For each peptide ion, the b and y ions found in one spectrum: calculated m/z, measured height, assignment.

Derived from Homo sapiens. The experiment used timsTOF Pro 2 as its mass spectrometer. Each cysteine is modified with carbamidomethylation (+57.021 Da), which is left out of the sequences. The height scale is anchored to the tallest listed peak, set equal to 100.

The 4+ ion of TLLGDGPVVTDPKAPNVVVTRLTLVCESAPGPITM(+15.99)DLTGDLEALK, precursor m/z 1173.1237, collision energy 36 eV
```
215.1390 ... 36 (b2)
260.1969 ... 34 (y2)
331.2340 ... 23 (y3)
385.2445 ... 18 (b4)
500.2715 ... 12 (b5)
661.8290 ... 27 (y12++)
688.3876 ... 30 (y6)
745.4091 ... 39 (y7)
766.8975 ... 27 (y14++)
843.9346 ... 100 (y16++)
846.4567 ... 32 (y8)
953.5302 ... 32 (b10)
959.5408 ... 29 (y9)
1068.5571 ... 27 (b11)
1074.5677 ... 19 (y10)
1172.6654 ... 32 (b23++)
1173.5820 ... 60 (y22++)
1229.2074 ... 30 (b24++)
1278.7416 ... 26 (b25++)
1280.6478 ... 24 (y24++)
1322.6508 ... 14 (y12)
1423.2782 ... 40 (b27++)
1502.3129 ... 37 (b29++)
```

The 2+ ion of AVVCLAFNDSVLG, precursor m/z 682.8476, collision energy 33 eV
```
430.2119 ... 29 (b4)
543.2960 ... 30 (b5)
614.3331 ... 22 (b6)
751.3621 ... 20 (y7)
761.4015 ... 100 (b7)
822.3992 ... 19 (y8)
875.4444 ... 31 (b8)
990.4713 ... 23 (b9)
1077.5034 ... 19 (b10)
1176.5718 ... 46 (b11)
```

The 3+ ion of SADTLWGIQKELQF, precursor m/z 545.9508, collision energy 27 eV
```
274.1034 ... 90 (b3)
294.1448 ... 69 (y2)
488.2351 ... 46 (b5)
536.2715 ... 52 (y4)
664.3665 ... 46 (y5)
674.3144 ... 54 (b6)
731.3359 ... 79 (b7)
792.4250 ... 100 (y6)
905.5091 ... 92 (y7)
962.5306 ... 66 (y8)
1100.5735 ... 60 (b10)
1148.6099 ... 51 (y9)
1229.6161 ... 95 (b11)
1342.7002 ... 70 (b12)
```

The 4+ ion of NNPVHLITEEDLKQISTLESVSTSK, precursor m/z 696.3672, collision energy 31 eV
```
229.0931 ... 69 (b2)
425.2143 ... 59 (b4)
476.2533 ... 100 (y9++)
509.7694 ... 8 (b9++)
519.7693 ... 99 (y10++)
521.2930 ... 57 (y5)
608.3250 ... 55 (y6)
675.3573 ... 71 (b6)
737.3676 ... 46 (y7)
752.3937 ... 63 (b13++)
788.4413 ... 14 (b7)
850.4517 ... 48 (y8)
916.4811 ... 55 (b16++)
951.4993 ... 7 (y9)
967.0049 ... 79 (b17++)
998.0101 ... 59 (y18++)
1088.0682 ... 62 (b19++)
```

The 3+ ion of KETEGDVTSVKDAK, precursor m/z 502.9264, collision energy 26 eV
```
218.1499 ... 24 (y2)
324.1898 ... 29 (y6++)
374.7136 ... 29 (y7++)
424.2478 ... 35 (y8++)
461.2718 ... 52 (y4)
488.2351 ... 24 (b4)
510.2720 ... 35 (y10++)
523.7537 ... 36 (b10++)
545.2566 ... 10 (b5)
560.3402 ... 25 (y5)
574.7933 ... 33 (y11++)
625.3171 ... 24 (y12++)
645.3146 ... 31 (b12++)
647.3723 ... 84 (y6)
660.2835 ... 100 (b6)
680.8332 ... 38 (b13++)
689.8384 ... 63 (y13++)
748.4199 ... 23 (y7)
759.3519 ... 18 (b7)
847.4883 ... 13 (y8)
860.3996 ... 15 (b8)
947.4316 ... 10 (b9)
962.5153 ... 15 (y9)
1019.5367 ... 17 (y10)
1046.5000 ... 7 (b10)
1148.5793 ... 12 (y11)
```

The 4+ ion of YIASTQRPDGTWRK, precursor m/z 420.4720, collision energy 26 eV
```
324.1848 ... 48 (y5++)
430.2247 ... 43 (y7++)
435.2238 ... 52 (b4)
489.2932 ... 27 (y3)
508.2752 ... 48 (y8++)
572.3045 ... 50 (y9++)
590.3409 ... 48 (y4)
622.8284 ... 63 (y10++)
647.3624 ... 44 (y5)
666.3444 ... 100 (y11++)
701.8629 ... 93 (y12++)
762.3893 ... 34 (y6)
859.4421 ... 54 (y7)
```

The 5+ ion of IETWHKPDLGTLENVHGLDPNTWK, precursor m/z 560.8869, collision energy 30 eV
```
243.1339 ... 75 (b2)
323.1714 ... 42 (y5++)
333.1921 ... 48 (y2)
380.6848 ... 7 (y6++)
434.2398 ... 68 (y3)
446.7374 ... 89 (b7++)
530.2609 ... 36 (b4)
534.2671 ... 75 (y9++)
548.2827 ... 40 (y4)
560.7929 ... 68 (b9++)
639.8275 ... 100 (b11++)
645.3355 ... 48 (y5)
705.3441 ... 44 (y12++)
761.8860 ... 56 (y13++)
795.4148 ... 68 (b6)
812.4099 ... 89 (y14++)
817.9123 ... 74 (b14++)
873.4465 ... 28 (y7)
930.4680 ... 68 (y8)
964.4867 ... 30 (b17++)
1007.4945 ... 48 (b8)
1067.5269 ... 38 (y9)
1166.5953 ... 33 (y10)
1177.6000 ... 48 (b10)
```